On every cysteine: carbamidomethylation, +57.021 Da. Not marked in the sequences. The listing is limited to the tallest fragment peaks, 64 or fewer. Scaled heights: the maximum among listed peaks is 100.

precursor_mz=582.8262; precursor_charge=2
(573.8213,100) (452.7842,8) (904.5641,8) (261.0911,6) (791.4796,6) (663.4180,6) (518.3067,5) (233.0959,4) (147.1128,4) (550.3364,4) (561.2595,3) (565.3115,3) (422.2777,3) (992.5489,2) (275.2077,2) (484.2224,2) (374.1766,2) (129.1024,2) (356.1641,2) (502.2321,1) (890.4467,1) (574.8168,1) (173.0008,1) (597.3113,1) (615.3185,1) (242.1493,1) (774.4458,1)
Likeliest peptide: EMLQLQFKK 0.99
Molecular formula: C53H89N13O14S
Monoisotopic mass: 1163.6373 Da
Intensity explained: 94%
Backbone bonds with an ion: 8 of 8
Observed mass: 1163.638 Da
Order not shown by the fragments: none
Annotation:
129.1024: y1-H2O
147.1128: y1
233.0959: a2
242.1493: internal-LQ
261.0911: b2
275.2077: y2
356.1641: b3-H2O
374.1766: b3
422.2777: y3
452.7842: y7²⁺
484.2224: b4-H2O
502.2321: b4
518.3067: y8²⁺
550.3364: y4
573.8213: precursor-H2O²⁺
597.3113: b5-H2O
615.3185: b5
663.4180: y5
774.4458: y6-NH3
791.4796: y6
890.4467: b7
904.5641: y7

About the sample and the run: Sample conditions: run type: standard. Peptides were fragmented with HCD. Origin: chemical peptide synthesis.